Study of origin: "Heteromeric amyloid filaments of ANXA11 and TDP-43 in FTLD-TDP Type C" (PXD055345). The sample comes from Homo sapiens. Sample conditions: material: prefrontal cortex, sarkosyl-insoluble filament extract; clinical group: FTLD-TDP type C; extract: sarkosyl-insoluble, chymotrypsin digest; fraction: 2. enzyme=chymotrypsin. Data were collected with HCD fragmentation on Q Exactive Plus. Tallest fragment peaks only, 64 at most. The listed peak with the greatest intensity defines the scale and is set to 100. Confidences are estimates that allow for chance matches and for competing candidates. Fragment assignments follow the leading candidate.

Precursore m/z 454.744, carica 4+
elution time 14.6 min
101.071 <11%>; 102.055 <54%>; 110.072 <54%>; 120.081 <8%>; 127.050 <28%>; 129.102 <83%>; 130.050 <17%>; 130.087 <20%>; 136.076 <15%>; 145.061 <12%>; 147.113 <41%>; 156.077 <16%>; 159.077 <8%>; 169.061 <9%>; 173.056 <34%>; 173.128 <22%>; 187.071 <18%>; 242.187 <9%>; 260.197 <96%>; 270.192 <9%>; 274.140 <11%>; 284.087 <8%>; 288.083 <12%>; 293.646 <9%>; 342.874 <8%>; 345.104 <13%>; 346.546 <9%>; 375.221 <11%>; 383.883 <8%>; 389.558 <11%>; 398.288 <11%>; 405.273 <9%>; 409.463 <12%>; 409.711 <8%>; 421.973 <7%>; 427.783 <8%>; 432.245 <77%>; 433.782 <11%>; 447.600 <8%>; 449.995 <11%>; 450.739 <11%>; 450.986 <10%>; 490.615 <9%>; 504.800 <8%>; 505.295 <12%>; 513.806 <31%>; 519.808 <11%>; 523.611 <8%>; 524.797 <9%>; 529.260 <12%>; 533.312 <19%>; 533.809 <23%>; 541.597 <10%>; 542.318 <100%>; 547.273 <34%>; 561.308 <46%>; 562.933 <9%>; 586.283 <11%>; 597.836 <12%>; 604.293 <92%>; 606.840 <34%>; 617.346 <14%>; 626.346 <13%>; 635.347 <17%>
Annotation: y1 (147.113), y2 (260.197), y3 (375.221), y4 (432.245), y5 (547.273), y5 2+ (274.140), y6 (604.293), b2 (270.192), b3 (398.288), b7 2+ (427.783), b9 2+ (513.806), b9 3+ (342.874), b10 2+ (542.318), b11 2+ (606.840), b12 2+ (635.347), y1-H2O (129.102), y1-NH3 (130.087), y2-H2O (242.187), y5-H2O (529.260), y6-H2O (586.283), y6-H2O 2+ (293.646), b9-H2O 2+ (504.800), b9-NH3 2+ (505.295), b10-H2O 2+ (533.312), b10-NH3 2+ (533.809), b11-H2O 2+ (597.836), b12-H2O 2+ (626.346), internal GD-CO (145.061), internal GE-CO (159.077), internal GE-H2O (169.061), internal GD (173.056), internal GE (187.071), internal DGD (288.083), internal GDGD (345.104), immonium Q (101.071), immonium E (102.055)
Likeliest peptide: RIKKSIQGDGEGDGDLK - confident, 99%
Modifications: none
Elemental formula: C75H130N24O28
Bonds covered: 11 of 16
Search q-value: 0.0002
Species: Homo sapiens
Order not fixed by the main ion series: R1-I2, K4-Q7, G8-D9